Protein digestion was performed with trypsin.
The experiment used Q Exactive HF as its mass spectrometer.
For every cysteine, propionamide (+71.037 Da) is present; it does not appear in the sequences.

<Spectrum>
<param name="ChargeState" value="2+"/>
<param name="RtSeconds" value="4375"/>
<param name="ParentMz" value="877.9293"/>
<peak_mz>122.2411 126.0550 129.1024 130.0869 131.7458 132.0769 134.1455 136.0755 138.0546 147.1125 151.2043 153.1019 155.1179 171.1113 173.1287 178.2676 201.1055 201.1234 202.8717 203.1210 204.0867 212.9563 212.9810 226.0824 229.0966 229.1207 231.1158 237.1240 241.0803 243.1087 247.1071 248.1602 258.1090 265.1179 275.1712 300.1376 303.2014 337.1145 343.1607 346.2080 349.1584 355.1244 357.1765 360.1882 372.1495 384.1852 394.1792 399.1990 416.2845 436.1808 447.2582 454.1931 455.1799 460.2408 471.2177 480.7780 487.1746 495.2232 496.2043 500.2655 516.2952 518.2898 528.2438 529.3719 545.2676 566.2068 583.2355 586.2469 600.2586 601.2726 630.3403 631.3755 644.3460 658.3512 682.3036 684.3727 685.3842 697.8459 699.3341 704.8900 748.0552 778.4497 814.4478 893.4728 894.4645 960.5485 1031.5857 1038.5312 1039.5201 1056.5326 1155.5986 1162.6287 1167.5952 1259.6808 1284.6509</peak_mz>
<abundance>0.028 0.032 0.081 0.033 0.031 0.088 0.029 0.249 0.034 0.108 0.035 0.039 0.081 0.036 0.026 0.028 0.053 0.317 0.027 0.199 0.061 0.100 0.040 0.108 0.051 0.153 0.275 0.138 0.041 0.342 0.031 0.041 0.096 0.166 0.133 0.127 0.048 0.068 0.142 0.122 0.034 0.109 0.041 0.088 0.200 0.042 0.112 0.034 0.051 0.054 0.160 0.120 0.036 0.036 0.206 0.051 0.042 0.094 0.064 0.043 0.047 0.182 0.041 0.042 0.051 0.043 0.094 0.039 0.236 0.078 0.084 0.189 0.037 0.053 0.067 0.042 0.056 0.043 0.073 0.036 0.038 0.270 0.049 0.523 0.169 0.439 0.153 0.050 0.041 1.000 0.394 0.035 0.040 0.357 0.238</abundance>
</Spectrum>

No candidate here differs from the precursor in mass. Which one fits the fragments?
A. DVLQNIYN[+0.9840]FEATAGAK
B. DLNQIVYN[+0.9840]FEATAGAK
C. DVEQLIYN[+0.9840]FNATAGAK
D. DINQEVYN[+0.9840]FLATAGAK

Answer D: DINQEVYN[+0.9840]FLATAGAK.

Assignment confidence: firm, 99%
Annotated peaks: 129.1024 -> y1-H2O, 130.0869 -> y1-NH3, 136.0755 -> imm. Y, 147.1125 -> y1, 201.1234 -> a2, 229.1207 -> b2, 243.1087 -> internal NQ, 258.1090 -> internal QE, 275.1712 -> y3, 343.1607 -> b3, 346.2080 -> y4, 357.1765 -> internal QEV, 372.1495 -> internal NQE, 447.2582 -> y5, 454.1931 -> b4-NH3, 471.2177 -> b4, 518.2898 -> y6, 583.2355 -> b5-NH3, 600.2586 -> b5, 631.3755 -> y7, 682.3036 -> b6-NH3, 697.8459 -> y13-H2O^2, 699.3341 -> b6, 778.4497 -> y8, 893.4728 -> y9, 1038.5312 -> y10-H2O, 1039.5201 -> y10-NH3, 1056.5326 -> y10, 1155.5986 -> y11, 1284.6509 -> y12